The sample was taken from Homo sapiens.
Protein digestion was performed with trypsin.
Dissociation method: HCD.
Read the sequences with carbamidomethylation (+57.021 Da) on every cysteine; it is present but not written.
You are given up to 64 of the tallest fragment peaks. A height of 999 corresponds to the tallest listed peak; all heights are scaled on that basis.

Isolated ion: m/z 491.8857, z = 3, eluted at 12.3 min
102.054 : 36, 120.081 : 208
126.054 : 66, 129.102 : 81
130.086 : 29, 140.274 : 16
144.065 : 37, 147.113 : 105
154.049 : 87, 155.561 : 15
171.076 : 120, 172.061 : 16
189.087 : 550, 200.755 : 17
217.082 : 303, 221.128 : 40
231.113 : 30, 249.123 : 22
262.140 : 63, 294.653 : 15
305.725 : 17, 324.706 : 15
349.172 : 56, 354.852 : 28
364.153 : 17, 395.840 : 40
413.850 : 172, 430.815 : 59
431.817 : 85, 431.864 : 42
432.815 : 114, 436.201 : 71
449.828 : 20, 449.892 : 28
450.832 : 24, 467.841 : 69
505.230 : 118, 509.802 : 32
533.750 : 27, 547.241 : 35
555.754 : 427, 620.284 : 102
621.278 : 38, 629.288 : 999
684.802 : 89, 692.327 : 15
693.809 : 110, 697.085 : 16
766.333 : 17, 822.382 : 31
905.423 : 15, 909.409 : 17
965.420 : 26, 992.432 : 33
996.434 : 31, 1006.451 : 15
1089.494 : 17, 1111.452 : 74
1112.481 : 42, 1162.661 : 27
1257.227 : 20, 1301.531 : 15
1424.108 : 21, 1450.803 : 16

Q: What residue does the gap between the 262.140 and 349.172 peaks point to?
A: The gap comes to 87.032. The residue that fits is serine (S), residue mass 87.032.

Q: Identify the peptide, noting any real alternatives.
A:
  SEFTSRDSQSSDK, probability 0.99

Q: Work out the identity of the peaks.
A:
102.05	immonium E
120.08	immonium F
129.10	y1-H2O
130.09	y1-NH3
147.11	y1
189.09	a2
217.08	b2
221.13	int. FT-CO
231.11	int. FT-H2O
249.12	int. FT
262.14	y2
349.17	y3
364.15	b3
436.20	y4
505.23	y9++
547.24	y5-NH3
555.75	y10++
620.28	y11-H2O++
629.29	y11++
684.80	y12-H2O++
693.81	y12++
992.43	y9-NH3

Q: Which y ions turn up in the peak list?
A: y1, y2, y3, y4, y9, y10, y11 and y12.

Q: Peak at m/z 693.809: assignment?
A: That's y12++ at m/z 693.809, in other words the last 12 residues (EFTSRDSQSSDK), charge 2+.

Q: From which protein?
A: Vacuolar protein sorting-associated protein 11 homolog (VPS11, Q9H270), residues 296 to 308.